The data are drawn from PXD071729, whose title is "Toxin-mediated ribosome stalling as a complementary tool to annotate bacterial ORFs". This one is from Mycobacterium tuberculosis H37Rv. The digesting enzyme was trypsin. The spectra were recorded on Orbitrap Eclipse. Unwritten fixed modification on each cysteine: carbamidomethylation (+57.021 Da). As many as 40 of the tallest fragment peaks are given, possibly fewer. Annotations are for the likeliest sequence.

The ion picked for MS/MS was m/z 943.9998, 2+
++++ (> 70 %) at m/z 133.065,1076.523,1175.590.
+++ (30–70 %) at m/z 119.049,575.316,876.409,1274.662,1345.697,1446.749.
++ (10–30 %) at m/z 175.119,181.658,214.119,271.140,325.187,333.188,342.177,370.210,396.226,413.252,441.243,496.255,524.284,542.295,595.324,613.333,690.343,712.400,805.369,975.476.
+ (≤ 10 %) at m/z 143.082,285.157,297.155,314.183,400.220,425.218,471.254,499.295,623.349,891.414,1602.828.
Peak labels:
- y1 +R, 175.119
- y3 +SA, 333.188
- y5 +LE, 575.316
- y6 +D, 690.343
- y7 +D, 805.369
- y8 +A, 876.409
- y9 +V, 975.476
- y10 +T, 1076.523
- y11 +V, 1175.590
- y12 +V, 1274.662
- y13 +A, 1345.697
- y14 +T, 1446.749
- y16 +GV, 1602.828
- b2 +AA, 143.082
- b3 +A, 214.119
- b4 +A, 285.157
- b5 +G, 342.177
- b6 +V, 441.243
- b7 +T, 542.295
- b8 +A, 613.333
- b9 +V, 712.400
- b7-H2O, 524.284
- b8-H2O, 595.324
- a5, 314.183
- a6, 413.252
- internal-AAAG, 271.140
Top candidate: AAAAGVTAVVTVADDLESAR
Match probability: 90%
Elemental formula: C79H135N23O30
Calculated mass: 1885.9745 Da
Bonds covered: 16 of 19
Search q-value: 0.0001
Protein: Uncharacterized metal-dependent hydrolase TatD (tatD, O08343)
Location: 26-45
Protein's organism: Mycobacterium tuberculosis
Residues whose order the peaks leave open: L16-E17, S18-A19